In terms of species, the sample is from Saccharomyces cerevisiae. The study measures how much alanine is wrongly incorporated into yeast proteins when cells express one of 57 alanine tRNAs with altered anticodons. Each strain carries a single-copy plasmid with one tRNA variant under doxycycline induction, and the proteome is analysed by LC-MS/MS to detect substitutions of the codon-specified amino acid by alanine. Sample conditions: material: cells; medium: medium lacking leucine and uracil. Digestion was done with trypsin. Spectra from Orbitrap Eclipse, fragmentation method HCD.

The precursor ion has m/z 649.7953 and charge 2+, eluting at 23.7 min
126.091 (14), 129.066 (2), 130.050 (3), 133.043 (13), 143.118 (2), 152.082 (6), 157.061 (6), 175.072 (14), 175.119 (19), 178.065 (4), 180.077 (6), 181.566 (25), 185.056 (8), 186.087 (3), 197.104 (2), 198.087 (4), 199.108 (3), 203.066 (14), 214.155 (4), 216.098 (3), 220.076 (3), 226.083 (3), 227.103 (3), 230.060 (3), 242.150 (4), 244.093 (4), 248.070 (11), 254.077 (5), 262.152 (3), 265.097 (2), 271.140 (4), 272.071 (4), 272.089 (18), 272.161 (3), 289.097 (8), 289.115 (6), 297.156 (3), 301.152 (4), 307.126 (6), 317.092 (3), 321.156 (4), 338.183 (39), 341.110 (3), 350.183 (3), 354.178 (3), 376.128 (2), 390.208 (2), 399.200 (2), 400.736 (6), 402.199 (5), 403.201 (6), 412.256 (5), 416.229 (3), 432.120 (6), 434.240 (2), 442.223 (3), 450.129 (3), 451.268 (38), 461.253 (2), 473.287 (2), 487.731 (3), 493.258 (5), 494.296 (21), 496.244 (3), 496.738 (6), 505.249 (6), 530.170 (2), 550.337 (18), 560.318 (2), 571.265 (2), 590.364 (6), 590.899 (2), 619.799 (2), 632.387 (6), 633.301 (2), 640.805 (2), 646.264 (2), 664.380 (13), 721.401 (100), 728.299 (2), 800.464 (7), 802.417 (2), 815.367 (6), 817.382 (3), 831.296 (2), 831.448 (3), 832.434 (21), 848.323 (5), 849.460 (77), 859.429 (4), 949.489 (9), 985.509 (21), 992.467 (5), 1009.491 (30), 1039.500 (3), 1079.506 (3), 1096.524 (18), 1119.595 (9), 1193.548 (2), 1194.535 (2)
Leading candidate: DSSC(cam)QGNVIYR (confidence 99%)
Elemental formula: C52H83N17O20S | Theoretical neutral mass: 1297.5721 Da | Precursor mass error: +3.0 ppm | From protein: Nucleoporin POM152 (POM152, P39685) | Location: 899-909 | Neutral mass: 1297.576 Da | Residues the ladder does not order: D1-S2
Explained peaks: 721.401 (y6+), 849.460 (y7+), 338.183 (y2+), 451.268 (y3+), 1009.491 (y8+), 832.434 (y7-NH3+), 175.119 (y1+), 272.089 (b3-H2O+), 1096.524 (y9+), 550.337 (y4+), 203.066 (b2+), 175.072 (a2+), 133.043 (C(cam) immonium), 664.380 (y5+), 248.070 (int(SC(cam))), 289.097 (int(C(cam)Q)), 185.056 (b2-H2O+), 505.249 (y8++), 496.738 (y8-NH3++), 432.120 (b4-H2O+), 992.467 (y8-NH3+), 848.323 (b8+), 271.140 (int(GNV)), 321.156 (y2-NH3+), 186.087 (int(QG)), 220.076 (int(SC(cam)-CO)), 1079.506 (y9-NH3+), 450.129 (b4+), 230.060 (int(SC(cam)-H2O)), 399.200 (int(QGNV)), 434.240 (y3-NH3+), 376.128 (int(SC(cam)Q)), 831.296 (b8-NH3+)